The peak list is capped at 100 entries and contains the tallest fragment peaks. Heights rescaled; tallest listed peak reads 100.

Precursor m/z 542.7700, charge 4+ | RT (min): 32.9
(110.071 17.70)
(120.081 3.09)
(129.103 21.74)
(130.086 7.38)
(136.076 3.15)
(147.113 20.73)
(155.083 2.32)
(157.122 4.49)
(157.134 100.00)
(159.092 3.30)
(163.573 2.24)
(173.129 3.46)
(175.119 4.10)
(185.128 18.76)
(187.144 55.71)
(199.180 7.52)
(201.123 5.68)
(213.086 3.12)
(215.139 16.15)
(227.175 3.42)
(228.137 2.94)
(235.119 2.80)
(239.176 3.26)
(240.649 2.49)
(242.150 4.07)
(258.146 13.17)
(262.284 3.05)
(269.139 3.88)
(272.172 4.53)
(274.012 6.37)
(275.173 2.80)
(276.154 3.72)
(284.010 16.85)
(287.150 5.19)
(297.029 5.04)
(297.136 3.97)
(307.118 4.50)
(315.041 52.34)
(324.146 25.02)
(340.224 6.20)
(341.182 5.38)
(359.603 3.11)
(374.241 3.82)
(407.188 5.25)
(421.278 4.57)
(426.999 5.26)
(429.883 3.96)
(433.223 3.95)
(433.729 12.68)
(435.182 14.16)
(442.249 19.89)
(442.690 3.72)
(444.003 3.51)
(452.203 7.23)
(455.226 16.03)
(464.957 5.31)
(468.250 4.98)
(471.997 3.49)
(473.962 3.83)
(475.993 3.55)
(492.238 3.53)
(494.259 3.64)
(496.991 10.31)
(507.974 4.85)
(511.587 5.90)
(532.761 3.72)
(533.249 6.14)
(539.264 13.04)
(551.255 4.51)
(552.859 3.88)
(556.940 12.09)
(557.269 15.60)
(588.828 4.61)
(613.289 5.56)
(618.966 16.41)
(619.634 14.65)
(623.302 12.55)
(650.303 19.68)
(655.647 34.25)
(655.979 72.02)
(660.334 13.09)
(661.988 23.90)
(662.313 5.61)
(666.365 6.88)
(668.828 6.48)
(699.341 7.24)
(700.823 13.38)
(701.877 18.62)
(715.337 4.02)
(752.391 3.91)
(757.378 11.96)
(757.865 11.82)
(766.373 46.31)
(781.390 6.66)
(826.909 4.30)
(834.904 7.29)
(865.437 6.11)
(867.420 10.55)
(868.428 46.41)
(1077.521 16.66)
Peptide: ALQWHPDKNPDNKEFAEK picked at isotope +1 - 0.90
Modifications: none; Molecular formula: C97H143N27O30; Theoretical neutral mass: 2166.0494 Da; Share of listed intensity explained: 39%; Taxon: Homo sapiens; Precursor neutral mass: 2167.051 Da (M+1 peak); Order not shown by the fragments: P6-D7, K8-N9, P10-D11, N12-K13, F15-A16
Assignments:
a2 157.134
y13++ 766.373
y1-H2O 129.103
y1 147.113
b2 185.128
immonium H 110.071
y9 1077.521
y15+++ 618.966
int(PDKN) 455.226
y14+++ 13C 557.269
y2-H2O 258.146
y11++ 660.334
y9++ 539.264
y7++ 13C 433.729
y5 623.302
y14+++ 556.940
y13-H2O++ 757.378
y13-NH3++ 757.865
y1-NH3 130.086
y14++ 834.904
y17+++ 699.341
int(QWH) 452.203
y7 865.437
int(PDK) 341.182
y7++ 433.223
y2 276.154
y4 494.259
immonium W 159.092
immonium F 120.081

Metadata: The specimen is from Homo sapiens. enzyme=trypsin. Peptide fragmentation: HCD.